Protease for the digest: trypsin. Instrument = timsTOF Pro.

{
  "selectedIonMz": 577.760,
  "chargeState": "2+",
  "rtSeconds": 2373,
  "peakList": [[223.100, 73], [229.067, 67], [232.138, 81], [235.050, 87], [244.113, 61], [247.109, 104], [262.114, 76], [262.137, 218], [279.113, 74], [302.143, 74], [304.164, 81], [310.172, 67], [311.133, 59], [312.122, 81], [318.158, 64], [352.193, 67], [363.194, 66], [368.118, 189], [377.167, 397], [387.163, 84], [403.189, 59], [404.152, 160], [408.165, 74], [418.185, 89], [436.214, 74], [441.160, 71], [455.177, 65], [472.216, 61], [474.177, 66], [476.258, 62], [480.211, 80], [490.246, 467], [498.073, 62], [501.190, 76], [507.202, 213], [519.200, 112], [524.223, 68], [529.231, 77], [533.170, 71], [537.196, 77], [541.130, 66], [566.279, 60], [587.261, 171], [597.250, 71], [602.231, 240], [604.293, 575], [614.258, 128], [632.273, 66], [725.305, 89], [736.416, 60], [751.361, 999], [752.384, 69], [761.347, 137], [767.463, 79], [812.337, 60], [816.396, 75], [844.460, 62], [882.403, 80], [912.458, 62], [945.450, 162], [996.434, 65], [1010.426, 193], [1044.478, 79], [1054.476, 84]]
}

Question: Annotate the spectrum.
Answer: {"y2 +DK": 262.14, "y3 +D": 377.17, "y4 +I": 490.25, "y5 +N": 604.29, "y6 +F": 751.36, "y7 +M": 882.40, "y8 +N": 996.43, "b4": 404.15, "y5-NH3": 587.26, "int NMFN": 507.20}

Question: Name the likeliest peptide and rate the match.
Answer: TGNMFNIDDK (almost certain, 99%)

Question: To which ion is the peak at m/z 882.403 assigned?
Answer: At m/z 882.403: y7, corresponding to the last 7 residues (MFNIDDK), charge 1+.

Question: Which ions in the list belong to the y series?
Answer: y2, y3, y4, y5, y6, y7 and y8.